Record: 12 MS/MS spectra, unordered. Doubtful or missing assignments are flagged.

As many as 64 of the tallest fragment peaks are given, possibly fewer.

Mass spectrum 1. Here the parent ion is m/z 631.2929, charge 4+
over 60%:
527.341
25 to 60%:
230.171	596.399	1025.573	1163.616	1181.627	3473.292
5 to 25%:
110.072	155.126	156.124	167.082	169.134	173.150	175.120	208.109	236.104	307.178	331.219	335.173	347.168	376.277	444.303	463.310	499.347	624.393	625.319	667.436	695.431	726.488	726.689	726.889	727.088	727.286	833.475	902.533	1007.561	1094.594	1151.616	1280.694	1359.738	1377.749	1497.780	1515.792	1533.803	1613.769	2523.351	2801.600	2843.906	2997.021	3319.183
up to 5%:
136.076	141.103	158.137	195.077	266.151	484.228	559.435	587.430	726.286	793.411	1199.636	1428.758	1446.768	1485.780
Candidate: (+229.16)-TLT(+79.97)PASS(+79.97)PVSS(+79.97)PSK(+229.16)HGDR (0.80); or (+229.16)-TLT(+79.97)PAS(+79.97)SPVSS(+79.97)PSK(+229.16)HGDR (0.10)
Source protein: Fizzy-related protein homolog (FZR1, Q9UM11)
Peak identities for the leading candidate: 110.072 [H immonium], 175.120 [y1], 230.171 [cleaved tag], 331.219 [b1], 347.168 [y3], 444.303 [b2], 484.228 [y4], 527.341 [b3-H3PO4], 624.393 [b4-H3PO4], 625.319 [b3], 695.431 [b5-H3PO4], 793.411 [b5], 1007.561 [y7-H2O], 1025.573 [y7], 1094.594 [y8-H3PO4], 1181.627 [y9-H3PO4], 1280.694 [y10-H3PO4], 1377.749 [y11-H3PO4]

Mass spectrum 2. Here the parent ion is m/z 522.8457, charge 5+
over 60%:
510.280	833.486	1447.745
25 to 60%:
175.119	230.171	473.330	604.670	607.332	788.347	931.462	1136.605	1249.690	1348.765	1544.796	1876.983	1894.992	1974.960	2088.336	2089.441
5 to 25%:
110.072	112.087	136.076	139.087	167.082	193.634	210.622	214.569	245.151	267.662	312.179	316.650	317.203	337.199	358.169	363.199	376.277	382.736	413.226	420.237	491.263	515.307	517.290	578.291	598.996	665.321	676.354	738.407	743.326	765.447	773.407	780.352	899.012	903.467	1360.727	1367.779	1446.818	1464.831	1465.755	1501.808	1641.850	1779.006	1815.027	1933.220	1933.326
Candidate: (+229.16)-SPPPRS(+79.97)PPPRS(+79.97)PPPS(+79.97)PPTHR (0.95)
Mass error: +0.5 ppm
Source protein: Nuclear envelope pore membrane protein POM 121 (POM121, Q96HA1)
Peak identities: 110.072 [H immonium], 112.087 [R-NH3 immonium], 175.119 [y1], 230.171 [cleaved tag], 312.179 [y2], 317.203 [b1], 382.736 [b5++], 413.226 [y3], 510.280 [y4], 607.332 [y5], 676.354 [y6-H3PO4], 743.326 [y12++], 773.407 [y7-H3PO4], 833.486 [b6-H3PO4], 903.467 [a6], 931.462 [b6], 1447.745 [b11-H3PO4], 1544.796 [b12-H3PO4], 1641.850 [b13-H3PO4]

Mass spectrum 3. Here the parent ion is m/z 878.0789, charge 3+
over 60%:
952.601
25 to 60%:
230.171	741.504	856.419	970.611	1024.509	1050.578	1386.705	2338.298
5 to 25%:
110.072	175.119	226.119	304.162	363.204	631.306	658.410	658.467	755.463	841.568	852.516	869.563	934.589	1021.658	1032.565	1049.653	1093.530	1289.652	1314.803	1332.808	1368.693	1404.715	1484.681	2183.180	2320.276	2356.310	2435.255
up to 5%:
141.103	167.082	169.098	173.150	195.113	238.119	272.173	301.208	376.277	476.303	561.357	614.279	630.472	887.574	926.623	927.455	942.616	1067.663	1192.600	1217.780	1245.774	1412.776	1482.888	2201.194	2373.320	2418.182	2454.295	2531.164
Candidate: (+229.16)-AK(+229.16)T(+79.97)QT(+79.97)PPVS(+79.97)PAPQPTEER (0.98)
Mass error: -0.2 ppm
Source protein: Src substrate cortactin (CTTN, Q14247)
Peak identities: 175.119 [y1], 230.171 [cleaved tag], 301.208 [b1], 304.162 [y2], 614.279 [y5-NH3], 630.472 [a2], 631.306 [y5], 658.467 [b2], 741.504 [b3-H3PO4], 856.419 [y7], 869.563 [b4-H3PO4], 927.455 [y8], 1024.509 [y9], 1050.578 [b5-H3PO4], 1093.530 [y10-H3PO4], 1192.600 [y11-H3PO4], 1289.652 [y12-H3PO4], 1386.705 [y13-H3PO4], 1484.681 [y13]

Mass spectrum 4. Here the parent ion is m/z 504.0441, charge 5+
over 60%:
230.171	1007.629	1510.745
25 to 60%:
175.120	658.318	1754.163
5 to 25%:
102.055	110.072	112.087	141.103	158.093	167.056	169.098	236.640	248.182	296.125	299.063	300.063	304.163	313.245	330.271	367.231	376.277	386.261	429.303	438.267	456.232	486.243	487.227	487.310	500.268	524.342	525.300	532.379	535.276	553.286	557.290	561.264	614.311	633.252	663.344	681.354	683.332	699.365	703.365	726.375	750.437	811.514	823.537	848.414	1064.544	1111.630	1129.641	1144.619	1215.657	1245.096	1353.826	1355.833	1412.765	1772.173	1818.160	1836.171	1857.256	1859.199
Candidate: (+229.16)-HASSSPES(+79.97)PK(+229.16)PAPAPGS(+79.97)HR picked at isotope +1 (0.45); or (+229.16)-HASSS(+79.97)PES(+79.97)PK(+229.16)PAPAPGSHR picked at isotope +1 (0.25); or (+229.16)-HASS(+79.97)SPES(+79.97)PK(+229.16)PAPAPGSHR picked at isotope +1 (0.10)
Source protein: Serine/arginine repetitive matrix protein 2 (SRRM2, Q9UQ35)
Peak identities for the leading candidate: 102.055 [E immonium], 110.072 [H immonium], 112.087 [R-NH3 immonium], 158.093 [y1-NH3], 175.120 [y1], 230.171 [cleaved tag], 367.231 [b1], 438.267 [b2], 525.300 [b3], 535.276 [y5-H3PO4], 633.252 [y5], 681.354 [b5-H2O], 699.365 [b5], 703.365 [y7-H3PO4]

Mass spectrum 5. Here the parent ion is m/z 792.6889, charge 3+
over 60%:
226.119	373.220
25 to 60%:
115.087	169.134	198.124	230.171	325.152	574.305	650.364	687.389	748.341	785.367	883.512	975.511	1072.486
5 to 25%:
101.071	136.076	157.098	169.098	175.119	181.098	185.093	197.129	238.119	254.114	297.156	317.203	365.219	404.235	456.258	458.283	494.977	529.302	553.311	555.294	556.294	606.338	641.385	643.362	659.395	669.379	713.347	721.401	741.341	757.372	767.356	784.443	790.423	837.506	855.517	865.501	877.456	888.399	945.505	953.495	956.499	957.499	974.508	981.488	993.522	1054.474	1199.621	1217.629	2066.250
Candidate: (+229.16)-SSS(+79.97)TLPVPQPSS(+79.97)APPT(+79.97)PTR (0.80); or (+229.16)-SSST(+79.97)LPVPQPSS(+79.97)APPT(+79.97)PTR (0.10); or (+229.16)-SSS(+79.97)TLPVPQPS(+79.97)SAPPT(+79.97)PTR (0.05)
Source protein: Retinoblastoma-like protein 2 (RBL2, Q08999)
Peak identities for the leading candidate: 101.071 [Q immonium], 175.119 [y1], 230.171 [cleaved tag], 317.203 [b1], 373.220 [y3], 404.235 [b2], 456.258 [y4-H3PO4], 553.311 [y5-H3PO4], 574.305 [b4-H3PO4], 650.364 [y6-H3PO4], 687.389 [b5-H3PO4], 721.401 [y7-H3PO4], 748.341 [y6], 757.372 [a5], 767.356 [b5-H2O], 784.443 [b6-H3PO4], 785.367 [b5], 883.512 [b7-H3PO4], 888.399 [y8-H3PO4], 953.495 [a7], 981.488 [b7], 1072.486 [y10-H3PO4]

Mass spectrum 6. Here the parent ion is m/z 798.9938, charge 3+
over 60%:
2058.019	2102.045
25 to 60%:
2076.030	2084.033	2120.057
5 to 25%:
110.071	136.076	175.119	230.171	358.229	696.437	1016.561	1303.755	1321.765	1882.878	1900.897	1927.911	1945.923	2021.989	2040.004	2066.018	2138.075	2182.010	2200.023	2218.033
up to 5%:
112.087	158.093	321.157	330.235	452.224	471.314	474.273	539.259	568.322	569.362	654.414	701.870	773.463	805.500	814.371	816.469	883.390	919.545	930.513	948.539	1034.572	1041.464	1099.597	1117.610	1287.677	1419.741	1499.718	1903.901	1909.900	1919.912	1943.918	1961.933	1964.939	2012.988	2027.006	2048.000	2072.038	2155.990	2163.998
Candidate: (+229.16)-QIS(+79.97)RHNSTT(+79.97)S(+79.97)STSSGGYR (0.50); or (+229.16)-QIS(+79.97)RHNST(+79.97)TS(+79.97)STSSGGYR (0.15)
Peak identities for the leading candidate: 110.071 [H immonium], 112.087 [R-NH3 immonium], 136.076 [Y immonium], 158.093 [y1-NH3], 175.119 [y1], 230.171 [cleaved tag], 321.157 [y2-NH3], 330.235 [a1], 358.229 [b1], 452.224 [y4], 471.314 [b2], 474.273 [b6-H3PO4++], 539.259 [y5], 696.437 [b4-H3PO4], 814.371 [y8], 883.390 [y9-H3PO4], 1034.572 [b7-H3PO4]

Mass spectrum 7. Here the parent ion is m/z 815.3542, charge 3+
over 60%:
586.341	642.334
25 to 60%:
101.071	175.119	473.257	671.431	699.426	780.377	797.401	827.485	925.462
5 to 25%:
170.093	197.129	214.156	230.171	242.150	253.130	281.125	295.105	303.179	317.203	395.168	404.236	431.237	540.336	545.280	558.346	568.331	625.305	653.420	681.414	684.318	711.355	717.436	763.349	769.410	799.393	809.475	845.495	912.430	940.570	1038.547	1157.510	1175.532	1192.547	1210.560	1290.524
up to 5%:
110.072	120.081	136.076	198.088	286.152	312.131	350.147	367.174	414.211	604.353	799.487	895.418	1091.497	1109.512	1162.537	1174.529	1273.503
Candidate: (+229.16)-SSS(+79.97)LIQLTS(+79.97)QNSS(+79.97)PNQQR (0.60); or (+229.16)-SSS(+79.97)LIQLT(+79.97)SQNSS(+79.97)PNQQR (0.30)
Source protein: Cleavage and polyadenylation specificity factor subunit 4 (CPSF4, O95639)
Peak identities for the leading candidate: 101.071 [Q immonium], 175.119 [y1], 214.156 [int IQ-CO], 230.171 [cleaved tag], 242.150 [int IQ], 286.152 [y2-NH3], 303.179 [y2], 317.203 [b1], 404.236 [b2], 414.211 [y3-NH3], 431.237 [y3], 473.257 [b3-H3PO4], 545.280 [y4], 586.341 [b4-H3PO4], 625.305 [y5-NH3], 642.334 [y5], 684.318 [b4], 699.426 [b5-H3PO4], 711.355 [y6-H3PO4], 769.410 [a5], 797.401 [b5], 827.485 [b6-H3PO4], 912.430 [y8-H3PO4], 925.462 [b6], 940.570 [b7-H3PO4], 1038.547 [b7]

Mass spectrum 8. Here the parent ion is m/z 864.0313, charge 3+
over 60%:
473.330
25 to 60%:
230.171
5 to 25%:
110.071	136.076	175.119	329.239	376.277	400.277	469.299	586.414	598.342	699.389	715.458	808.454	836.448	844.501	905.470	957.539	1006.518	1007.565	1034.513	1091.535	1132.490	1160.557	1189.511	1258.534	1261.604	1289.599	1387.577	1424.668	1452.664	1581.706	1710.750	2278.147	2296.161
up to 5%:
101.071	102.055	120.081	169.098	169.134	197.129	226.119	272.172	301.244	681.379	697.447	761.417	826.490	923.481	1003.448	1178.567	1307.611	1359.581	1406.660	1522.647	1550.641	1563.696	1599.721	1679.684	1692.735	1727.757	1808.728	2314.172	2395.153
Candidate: (+229.16)-VAS(+79.97)ETHS(+79.97)EGS(+79.97)EYEELPK(+229.16) (0.90); or (+229.16)-VASET(+79.97)HS(+79.97)EGS(+79.97)EYEELPK(+229.16) (0.05)
Mass error: -0.4 ppm
Source protein: Protein PRRC2B (PRRC2B, Q5JSZ5)
Peak identities for the leading candidate: 102.055 [E immonium], 110.071 [H immonium], 136.076 [Y immonium], 230.171 [cleaved tag], 301.244 [a1], 329.239 [b1], 376.277 [y1], 400.277 [b2], 469.299 [b3-H3PO4], 473.330 [y2], 586.414 [y3], 598.342 [b4-H3PO4], 697.447 [y4-H2O], 699.389 [b5-H3PO4], 715.458 [y4], 826.490 [y5-H2O], 836.448 [b6-H3PO4], 844.501 [y5], 1003.448 [b7-H3PO4], 1007.565 [y6], 1132.490 [b8-H3PO4], 1189.511 [b9-H3PO4]

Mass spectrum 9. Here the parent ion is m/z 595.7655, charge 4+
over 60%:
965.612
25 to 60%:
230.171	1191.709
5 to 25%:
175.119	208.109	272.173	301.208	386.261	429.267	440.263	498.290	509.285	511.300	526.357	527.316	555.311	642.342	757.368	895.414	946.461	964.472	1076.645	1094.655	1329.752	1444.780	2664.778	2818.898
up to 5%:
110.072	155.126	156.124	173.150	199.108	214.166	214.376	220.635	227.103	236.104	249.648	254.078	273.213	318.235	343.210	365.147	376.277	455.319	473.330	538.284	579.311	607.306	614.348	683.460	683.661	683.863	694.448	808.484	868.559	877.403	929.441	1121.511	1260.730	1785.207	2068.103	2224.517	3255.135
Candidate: (+229.16)-AQS(+79.97)GSDS(+79.97)S(+79.97)PEPK(+229.16)APAPR (0.95)
Mass error: +0.6 ppm
Source protein: Serine/arginine repetitive matrix protein 2 (SRRM2, Q9UQ35)
Peak identities: 175.119 [y1], 199.108 [int PE-CO], 220.635 [y4++], 227.103 [int PE], 230.171 [cleaved tag], 272.173 [y2], 273.213 [a1], 301.208 [b1], 343.210 [y3], 429.267 [b2], 440.263 [y4], 455.319 [int PK(+229.16)], 498.290 [b3-H3PO4], 511.300 [y5], 526.357 [int PK(+229.16)A], 555.311 [b4-H3PO4], 642.342 [b5-H3PO4], 694.448 [int PK(+229.16)APA], 757.368 [b6-H3PO4], 868.559 [y6], 965.612 [y7], 1076.645 [y8-H2O], 1094.655 [y8], 1191.709 [y9], 1260.730 [y10-H3PO4]

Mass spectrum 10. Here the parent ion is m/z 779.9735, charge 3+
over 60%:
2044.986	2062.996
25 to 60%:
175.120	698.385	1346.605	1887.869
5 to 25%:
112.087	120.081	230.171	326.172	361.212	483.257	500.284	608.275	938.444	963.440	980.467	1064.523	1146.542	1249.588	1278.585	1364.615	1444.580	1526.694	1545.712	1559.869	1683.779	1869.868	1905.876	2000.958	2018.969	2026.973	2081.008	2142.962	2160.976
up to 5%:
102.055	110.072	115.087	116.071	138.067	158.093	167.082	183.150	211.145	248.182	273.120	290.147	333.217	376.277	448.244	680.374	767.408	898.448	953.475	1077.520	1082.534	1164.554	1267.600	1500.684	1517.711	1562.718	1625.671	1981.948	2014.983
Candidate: (+229.16)-MSC(+57.02)FS(+79.97)RPS(+79.97)MS(+79.97)PTPLDR (0.95)
Mass error: -0.5 ppm
Source protein: Serine/arginine repetitive matrix protein 2 (SRRM2, Q9UQ35)
Peak identities: 112.087 [R-NH3 immonium], 120.081 [F immonium], 158.093 [y1-NH3], 175.120 [y1], 230.171 [cleaved tag], 273.120 [y2-NH3], 290.147 [y2], 326.172 [int PLD], 333.217 [a1], 361.212 [b1], 448.244 [b2], 483.257 [y4-NH3], 500.284 [y4], 608.275 [b3], 680.374 [y6-H2O], 698.385 [y6], 767.408 [y7-H3PO4], 898.448 [y8-H3PO4], 980.467 [b6-H3PO4], 1077.520 [b7-H3PO4]

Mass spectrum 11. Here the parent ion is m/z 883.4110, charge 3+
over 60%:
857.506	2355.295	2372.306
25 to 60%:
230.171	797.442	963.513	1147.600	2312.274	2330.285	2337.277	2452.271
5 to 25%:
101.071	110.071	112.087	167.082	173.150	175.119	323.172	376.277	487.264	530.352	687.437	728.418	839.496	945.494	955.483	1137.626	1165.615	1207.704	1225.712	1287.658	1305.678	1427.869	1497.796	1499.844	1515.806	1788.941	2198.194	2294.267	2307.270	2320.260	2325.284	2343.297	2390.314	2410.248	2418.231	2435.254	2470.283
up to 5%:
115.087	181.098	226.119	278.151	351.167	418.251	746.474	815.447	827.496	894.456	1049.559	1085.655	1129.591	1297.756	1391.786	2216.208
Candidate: (+229.16)-STLRST(+79.97)PLAS(+79.97)PSPS(+79.97)PGRSPQR (0.30); or (+229.16)-STLRST(+79.97)PLASPS(+79.97)PS(+79.97)PGRSPQR (0.25); or (+229.16)-STLRS(+79.97)TPLAS(+79.97)PSPS(+79.97)PGRSPQR (0.15); or (+229.16)-STLRS(+79.97)TPLASPS(+79.97)PS(+79.97)PGRSPQR (0.10)
Source protein: Protein ELYS (AHCTF1, Q8WYP5)
Peak identities for the leading candidate: 101.071 [Q immonium], 112.087 [R-NH3 immonium], 175.119 [y1], 230.171 [cleaved tag], 418.251 [b2], 487.264 [y4], 687.437 [b4], 797.442 [y7], 857.506 [b6-H3PO4], 955.483 [b6], 963.513 [y9-H3PO4], 1137.626 [a8], 1147.600 [b8-H2O], 1165.615 [b8], 1305.678 [b10-H3PO4]

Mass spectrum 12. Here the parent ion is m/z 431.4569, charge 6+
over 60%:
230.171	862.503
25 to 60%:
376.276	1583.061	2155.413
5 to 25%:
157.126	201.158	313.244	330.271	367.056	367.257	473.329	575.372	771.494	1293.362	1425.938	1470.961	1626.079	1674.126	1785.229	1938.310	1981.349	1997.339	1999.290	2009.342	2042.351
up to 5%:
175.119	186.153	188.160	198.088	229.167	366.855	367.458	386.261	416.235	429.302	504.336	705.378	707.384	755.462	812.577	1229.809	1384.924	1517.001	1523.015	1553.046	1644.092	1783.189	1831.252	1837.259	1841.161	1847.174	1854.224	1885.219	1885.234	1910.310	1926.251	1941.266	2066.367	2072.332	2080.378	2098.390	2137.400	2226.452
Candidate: (+229.16)-KAGGTK(+229.16)PK(+229.16)K(+229.16)PVGAAK(+229.16) (0.90); or K(+229.16)AGGTK(+229.16)PK(+229.16)K(+229.16)PVGAAK(+229.16) (0.05)
Mass error: +0.1 ppm
Source protein: Histone H1.2 (H1-2, P16403)
Peak identities for the leading candidate: 230.171 [cleaved tag], 330.271 [a1], 376.276 [y1], 429.302 [b2], 575.372 [y4], 771.494 [y6], 812.577 [int K(+229.16)PK(+229.16)], 1583.061 [y9], 1981.349 [a11], 2009.342 [b11], 2066.367 [b12], 2080.378 [y12-H2O], 2098.390 [y12], 2137.400 [b13], 2155.413 [y13], 2226.452 [y14]

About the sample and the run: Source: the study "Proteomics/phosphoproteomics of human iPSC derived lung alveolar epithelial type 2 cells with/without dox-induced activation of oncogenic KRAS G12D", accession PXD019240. In terms of species, the sample is from Homo sapiens. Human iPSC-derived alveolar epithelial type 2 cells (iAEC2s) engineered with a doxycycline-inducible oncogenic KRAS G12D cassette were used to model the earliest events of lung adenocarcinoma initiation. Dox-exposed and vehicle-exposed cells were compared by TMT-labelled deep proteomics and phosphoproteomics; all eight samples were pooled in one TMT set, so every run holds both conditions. Enzymatic digestion was performed using trypsin. Instrument = Q Exactive HF-X. Processing: isotope clusters collapsed and converted to charge 1; other peaks left as measured.